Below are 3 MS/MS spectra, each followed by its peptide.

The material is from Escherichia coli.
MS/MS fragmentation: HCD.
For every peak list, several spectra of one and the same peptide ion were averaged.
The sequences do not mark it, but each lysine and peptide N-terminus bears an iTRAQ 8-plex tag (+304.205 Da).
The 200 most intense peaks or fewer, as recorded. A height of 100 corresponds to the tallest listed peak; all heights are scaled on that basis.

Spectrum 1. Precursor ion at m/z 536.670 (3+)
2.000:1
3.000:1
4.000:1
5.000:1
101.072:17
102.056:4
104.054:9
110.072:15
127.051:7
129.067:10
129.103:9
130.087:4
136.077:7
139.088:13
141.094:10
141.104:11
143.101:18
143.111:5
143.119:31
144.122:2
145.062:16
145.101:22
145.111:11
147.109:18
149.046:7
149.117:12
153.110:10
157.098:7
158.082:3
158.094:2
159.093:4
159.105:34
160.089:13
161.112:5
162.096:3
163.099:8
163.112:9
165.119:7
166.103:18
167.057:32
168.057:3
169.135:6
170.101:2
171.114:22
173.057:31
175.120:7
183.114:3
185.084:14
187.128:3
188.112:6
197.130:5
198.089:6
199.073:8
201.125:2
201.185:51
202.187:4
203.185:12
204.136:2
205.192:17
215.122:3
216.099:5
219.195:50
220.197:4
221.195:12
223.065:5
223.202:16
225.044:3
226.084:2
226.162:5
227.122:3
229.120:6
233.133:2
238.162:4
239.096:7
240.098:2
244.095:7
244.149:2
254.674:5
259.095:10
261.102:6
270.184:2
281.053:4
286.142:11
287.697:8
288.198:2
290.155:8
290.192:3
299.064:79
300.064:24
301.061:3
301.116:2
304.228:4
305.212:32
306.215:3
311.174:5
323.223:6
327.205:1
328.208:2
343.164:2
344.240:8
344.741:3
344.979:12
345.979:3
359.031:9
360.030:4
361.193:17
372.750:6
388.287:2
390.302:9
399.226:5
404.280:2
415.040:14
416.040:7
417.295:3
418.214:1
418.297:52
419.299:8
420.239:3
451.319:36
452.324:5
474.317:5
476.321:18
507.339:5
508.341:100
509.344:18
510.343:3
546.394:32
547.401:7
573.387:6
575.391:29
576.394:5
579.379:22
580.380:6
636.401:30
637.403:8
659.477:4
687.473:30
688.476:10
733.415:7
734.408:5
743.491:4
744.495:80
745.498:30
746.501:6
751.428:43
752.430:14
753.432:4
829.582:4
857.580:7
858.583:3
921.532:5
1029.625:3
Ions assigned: 451.319 y1+ +K, 226.162 y1++, 508.341 y2+ +G, 254.674 y2++, 579.379 y3+ +A, 290.192 y3++, 636.401 y4+ +G, 751.428 y5+ +N[+0.9840], 921.532 y7+ +GL, 418.297 b1+ +I, 687.473 b4+ +GVL, 744.495 b5+ +G, 857.580 b6+ +L, 1029.625 b8+ +N[+0.9840]G, 734.408 y5-NH3+, 390.302 a1+, 546.394 a3+, 659.477 a4+, 829.582 a6+, 244.095 internal-N[+0.9840]GA, 270.184 internal-GVL, 286.142 internal-GLN[+0.9840], 301.116 internal-N[+0.9840]GAG, 327.205 internal-GVLG, 343.164 internal-GLN[+0.9840]G, 399.226 internal-LGLN[+0.9840], 305.212 tag ion, 306.215 tag ion iso1, 419.299 b1+ iso1, 452.324 y1+ iso1, 509.344 y2+ iso1, 510.343 y2+ iso2, 547.401 a3+ iso1, 580.380 y3+ iso1, 637.403 y4+ iso1, 688.476 b4+ iso1, 745.498 b5+ iso1, 746.501 b5+ iso2, 752.430 y5+ iso1, 753.432 y5+ iso2, 858.583 b6+ iso1
Peptide candidates:
1. IGVLGLN[+0.9840]GAGK	near certain
Modified residues: deamidation on N7 | Molecular formula: C58[13C]14H126N18[15N]2O20

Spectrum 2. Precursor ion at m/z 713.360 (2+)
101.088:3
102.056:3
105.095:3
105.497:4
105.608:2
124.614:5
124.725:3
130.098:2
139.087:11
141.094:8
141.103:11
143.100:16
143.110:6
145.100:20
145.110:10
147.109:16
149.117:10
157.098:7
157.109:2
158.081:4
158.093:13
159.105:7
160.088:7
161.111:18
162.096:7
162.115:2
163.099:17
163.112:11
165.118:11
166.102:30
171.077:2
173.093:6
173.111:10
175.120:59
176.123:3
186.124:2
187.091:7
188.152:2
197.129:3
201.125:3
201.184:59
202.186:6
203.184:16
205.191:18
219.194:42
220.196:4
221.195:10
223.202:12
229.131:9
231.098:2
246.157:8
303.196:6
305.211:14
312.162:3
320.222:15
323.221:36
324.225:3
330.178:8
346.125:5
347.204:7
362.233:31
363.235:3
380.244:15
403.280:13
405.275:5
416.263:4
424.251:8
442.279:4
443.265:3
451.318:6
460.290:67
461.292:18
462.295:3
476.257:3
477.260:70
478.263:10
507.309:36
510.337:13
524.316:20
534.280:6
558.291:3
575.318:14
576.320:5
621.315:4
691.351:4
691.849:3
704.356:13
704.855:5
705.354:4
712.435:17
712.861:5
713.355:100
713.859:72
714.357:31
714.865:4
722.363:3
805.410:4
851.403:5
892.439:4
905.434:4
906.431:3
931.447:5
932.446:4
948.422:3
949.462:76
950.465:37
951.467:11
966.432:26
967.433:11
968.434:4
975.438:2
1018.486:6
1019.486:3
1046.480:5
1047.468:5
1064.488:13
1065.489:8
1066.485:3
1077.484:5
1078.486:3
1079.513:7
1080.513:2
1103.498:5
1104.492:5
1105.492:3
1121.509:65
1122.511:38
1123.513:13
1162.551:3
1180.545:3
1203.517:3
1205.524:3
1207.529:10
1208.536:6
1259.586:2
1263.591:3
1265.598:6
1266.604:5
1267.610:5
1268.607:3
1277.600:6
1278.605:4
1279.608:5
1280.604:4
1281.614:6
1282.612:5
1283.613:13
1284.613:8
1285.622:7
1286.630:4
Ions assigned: 175.120 y1+ +R, 246.157 y2+ +A, 347.204 y3+ +T, 460.290 y4+ +L, 575.318 y5+ +D, 704.356 y6+ +E, 805.410 y7+ +T, 892.439 y8+ +S, 949.462 y9+ +G, 1064.488 y10+ +N[+0.9840], 362.233 b1+ +G, 477.260 b2+ +N[+0.9840], 534.280 b3+ +G, 621.315 b4+ +S, 722.363 b5+ +T, 851.403 b6+ +E, 966.432 b7+ +D, 1079.513 b8+ +L, 1180.545 b9+ +T, 157.109 y1-H2O+, 158.093 y1-NH3+, 229.131 y2-NH3+, 330.178 y3-NH3+, 442.279 y4-H2O+, 443.265 y4-NH3+, 558.291 y5-NH3+, 931.447 y9-H2O+, 1046.480 y10-H2O+, 1047.468 y10-NH3+, 948.422 b7-H2O+, 1162.551 b9-H2O+, 713.355 prec++, 346.125 internal-TED, 102.056 Imm-E, 305.211 tag ion, 176.123 y1+ iso1, 363.235 b1+ iso1, 461.292 y4+ iso1, 462.295 y4+ iso2, 478.263 b2+ iso1, 576.320 y5+ iso1, 705.354 y6+ iso1, 713.859 prec++ iso1, 714.357 prec++ iso2, 714.865 prec++ iso3, 932.446 y9-H2O+ iso1, 950.465 y9+ iso1, 951.467 y9+ iso2, 967.433 b7+ iso1, 968.434 b7+ iso2, 1065.489 y10+ iso1, 1066.485 y10+ iso2, 1080.513 b8+ iso1
Peptide candidates:
1. GN[+0.9840]GSTEDLTAR	near certain
Modified residues: deamidation on N2 | Molecular formula: C50[13C]7H96N17[15N]O24

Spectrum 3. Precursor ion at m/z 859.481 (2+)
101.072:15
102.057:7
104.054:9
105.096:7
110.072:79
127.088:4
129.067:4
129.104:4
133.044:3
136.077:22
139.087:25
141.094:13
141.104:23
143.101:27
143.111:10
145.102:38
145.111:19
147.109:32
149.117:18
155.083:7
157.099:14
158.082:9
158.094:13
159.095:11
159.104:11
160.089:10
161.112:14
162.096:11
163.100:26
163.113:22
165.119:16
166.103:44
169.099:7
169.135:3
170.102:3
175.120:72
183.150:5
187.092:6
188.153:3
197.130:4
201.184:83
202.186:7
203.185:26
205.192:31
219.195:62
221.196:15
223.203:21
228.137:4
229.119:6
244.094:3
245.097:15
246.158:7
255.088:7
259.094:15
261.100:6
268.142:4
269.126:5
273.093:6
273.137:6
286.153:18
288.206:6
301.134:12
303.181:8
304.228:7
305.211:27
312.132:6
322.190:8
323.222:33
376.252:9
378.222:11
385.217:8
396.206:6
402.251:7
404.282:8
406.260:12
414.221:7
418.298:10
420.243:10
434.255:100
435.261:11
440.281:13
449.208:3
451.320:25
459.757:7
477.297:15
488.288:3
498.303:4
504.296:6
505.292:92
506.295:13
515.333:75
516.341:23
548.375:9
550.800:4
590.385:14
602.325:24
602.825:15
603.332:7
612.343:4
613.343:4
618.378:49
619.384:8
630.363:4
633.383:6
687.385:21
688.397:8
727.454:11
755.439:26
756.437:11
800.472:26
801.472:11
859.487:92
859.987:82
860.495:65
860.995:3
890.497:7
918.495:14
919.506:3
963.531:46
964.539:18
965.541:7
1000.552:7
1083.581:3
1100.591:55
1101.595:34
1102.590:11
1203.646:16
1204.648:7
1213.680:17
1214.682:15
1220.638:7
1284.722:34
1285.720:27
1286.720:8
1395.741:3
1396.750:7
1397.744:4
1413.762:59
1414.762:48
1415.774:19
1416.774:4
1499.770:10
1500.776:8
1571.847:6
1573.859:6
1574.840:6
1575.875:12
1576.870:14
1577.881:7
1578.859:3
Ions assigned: 175.120 y1+ +R, 303.181 y2+ +Q, 402.251 y3+ +V, 515.333 y4+ +L, 630.363 y5+ +D, 687.385 y6+ +G, 800.472 y7+ +I, 963.531 y8+ +Y, 1100.591 y9+ +H, 550.800 y9++, 1213.680 y10+ +I, 1284.722 y11+ +A, 434.255 b1+ +E, 505.292 b2+ +A, 618.378 b3+ +I, 755.439 b4+ +H, 918.495 b5+ +Y, 1203.646 b8+ +IGD, 602.325 b8++, 158.094 y1-NH3+, 286.153 y2-NH3+, 385.217 y3-NH3+, 498.303 y4-NH3+, 612.343 y5-H2O+, 1083.581 y9-NH3+, 406.260 a1+, 477.297 a2+, 590.385 a3+, 727.454 a4+, 859.487 prec++, 228.137 internal-VQ, 229.119 internal-DL, 273.137 internal-HY-CO, 301.134 internal-HY, 322.190 internal-AIH, 414.221 internal-IHY, 449.208 internal-YIGD, 101.072 Imm-Q, 102.057 Imm-E, 110.072 Imm-H, 136.077 Imm-Y, 305.211 tag ion, 435.261 b1+ iso1, 506.295 b2+ iso1, 516.341 y4+ iso1, 602.825 b8++ iso1, 603.332 b8++ iso2, 619.384 b3+ iso1, 688.397 y6+ iso1, 756.437 b4+ iso1, 801.472 y7+ iso1, 859.987 prec++ iso1, 860.495 prec++ iso2, 860.995 prec++ iso3, 919.506 b5+ iso1, 964.539 y8+ iso1, 965.541 y8+ iso2, 1101.595 y9+ iso1, 1102.590 y9+ iso2, 1204.648 b8+ iso1, 1214.682 y10+ iso1, 1285.720 y11+ iso1, 1286.720 y11+ iso2
Peptide candidates:
1. EAIHYIGDLVQR	near certain
Modified residues: only the fixed ones | Molecular formula: C70[13C]7H124N21[15N]O22